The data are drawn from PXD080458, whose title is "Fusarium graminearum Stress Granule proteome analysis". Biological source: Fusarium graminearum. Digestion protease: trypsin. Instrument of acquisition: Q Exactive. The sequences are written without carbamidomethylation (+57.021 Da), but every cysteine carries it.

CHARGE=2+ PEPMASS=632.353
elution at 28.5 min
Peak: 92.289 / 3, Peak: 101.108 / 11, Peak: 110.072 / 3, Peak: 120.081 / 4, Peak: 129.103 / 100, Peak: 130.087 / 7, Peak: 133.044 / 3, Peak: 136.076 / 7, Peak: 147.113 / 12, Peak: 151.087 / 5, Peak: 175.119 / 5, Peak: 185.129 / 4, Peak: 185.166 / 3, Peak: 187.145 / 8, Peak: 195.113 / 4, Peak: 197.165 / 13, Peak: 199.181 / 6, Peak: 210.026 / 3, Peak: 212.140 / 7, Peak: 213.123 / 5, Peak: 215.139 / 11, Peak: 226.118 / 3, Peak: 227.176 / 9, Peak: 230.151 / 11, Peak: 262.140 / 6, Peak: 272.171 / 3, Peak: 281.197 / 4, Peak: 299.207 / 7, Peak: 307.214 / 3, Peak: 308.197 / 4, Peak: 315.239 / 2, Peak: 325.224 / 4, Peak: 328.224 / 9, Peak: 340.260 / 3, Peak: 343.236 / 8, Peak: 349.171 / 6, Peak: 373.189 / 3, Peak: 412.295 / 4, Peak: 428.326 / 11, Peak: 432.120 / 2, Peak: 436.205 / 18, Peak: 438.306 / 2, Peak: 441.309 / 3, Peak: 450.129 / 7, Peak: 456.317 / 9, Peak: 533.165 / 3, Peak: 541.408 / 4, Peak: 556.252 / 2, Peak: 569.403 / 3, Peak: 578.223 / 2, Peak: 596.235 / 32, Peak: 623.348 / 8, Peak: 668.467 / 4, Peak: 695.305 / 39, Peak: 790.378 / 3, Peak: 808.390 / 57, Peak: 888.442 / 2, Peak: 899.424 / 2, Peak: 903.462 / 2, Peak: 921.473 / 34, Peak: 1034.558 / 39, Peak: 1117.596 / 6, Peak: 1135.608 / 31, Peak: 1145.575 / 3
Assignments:
147.11 y1
262.14 y2
349.17 y3
436.21 y4
596.24 y5
695.31 y6
808.39 y7
921.47 y8
1034.56 y9
1135.61 y10
230.15 b2
343.24 b3
456.32 b4
569.40 b5
668.47 b6
1117.60 b10
129.10 y1-H2O
130.09 y1-NH3
578.22 y5-H2O
790.38 y7-H2O
903.46 y8-H2O
212.14 b2-H2O
213.12 b2-NH3
325.22 b3-H2O
438.31 b4-H2O
101.11 a1
315.24 a3
428.33 a4
541.41 a5
623.35 precursor-H2O++
187.15 internal-TL-CO
199.18 internal-LI-CO
215.14 internal-TL
227.18 internal-LI
328.22 internal-TLI
340.26 internal-LII
373.19 internal-IVC
441.31 internal-TLII
450.13 internal-CSSD
133.04 imm(C(cam))
Best hit: KTLIIVCSSDK
Confidence: secure
Lower-ranked matches: none close
Mods: only the fixed ones
Intensity explained: 85%
Bond coverage: 10 of 10
Protein match: ATP synthase subunit gamma (FUG_LOCUS477332, A0A2H3FVI6)
Residues: 96-106
Protein's organism: Gibberella zeae
Precursor neutral mass: 1262.691 Da
Order not shown by the fragments: none